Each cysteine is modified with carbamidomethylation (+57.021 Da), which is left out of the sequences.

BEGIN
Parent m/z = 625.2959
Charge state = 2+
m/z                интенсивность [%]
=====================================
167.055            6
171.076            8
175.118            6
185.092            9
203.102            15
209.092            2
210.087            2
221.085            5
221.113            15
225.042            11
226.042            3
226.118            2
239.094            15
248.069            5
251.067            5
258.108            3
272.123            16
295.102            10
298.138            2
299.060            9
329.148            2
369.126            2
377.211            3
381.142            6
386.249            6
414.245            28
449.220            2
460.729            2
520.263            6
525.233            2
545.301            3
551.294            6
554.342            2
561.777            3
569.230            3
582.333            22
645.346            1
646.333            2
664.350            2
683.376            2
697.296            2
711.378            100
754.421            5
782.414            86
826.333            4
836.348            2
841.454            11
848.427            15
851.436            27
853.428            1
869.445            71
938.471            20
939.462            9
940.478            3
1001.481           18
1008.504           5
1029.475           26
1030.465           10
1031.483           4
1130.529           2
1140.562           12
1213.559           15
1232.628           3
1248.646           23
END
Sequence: RGSLPAEASCTT
Match confidence: 99%
Lower-ranked matches: none close
Modifications: only the fixed ones | Chemical formula: C49H84N16O20S | Theoretical neutral mass: 1248.5769 Da | Error: +0.3 ppm | Matched intensity: 64% | Cleavages seen: 7 of 11 | Source protein: Isoform 2 of Synaptopodin (SYNPO, Q8N3V7-2) | Residues: 892-903 | Measured neutral mass: 1248.577 Da
Interpreted peaks: 221.113 -> y2, 381.142 -> y3, 836.348 -> y8, 414.245 -> b4, 582.333 -> b6, 711.378 -> b7, 782.414 -> b8, 869.445 -> b9, 1029.475 -> b10, 1130.529 -> b11, 203.102 -> y2-H2O, 851.436 -> b9-H2O, 386.249 -> a4, 554.342 -> a6, 754.421 -> a8, 841.454 -> a9, 1001.481 -> a10, 248.069 -> internal SC, 272.123 -> internal AEA, 298.138 -> internal PAE

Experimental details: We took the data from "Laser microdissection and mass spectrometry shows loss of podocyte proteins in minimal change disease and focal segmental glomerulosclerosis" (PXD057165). This one is from Homo sapiens. Conditions of this sample: material: kidney glomeruli (laser-microdissected, FFPE biopsy); clinical group: membranous nephropathy. Proteolysis was carried out with trypsin. Acquisition was done on Q Exactive.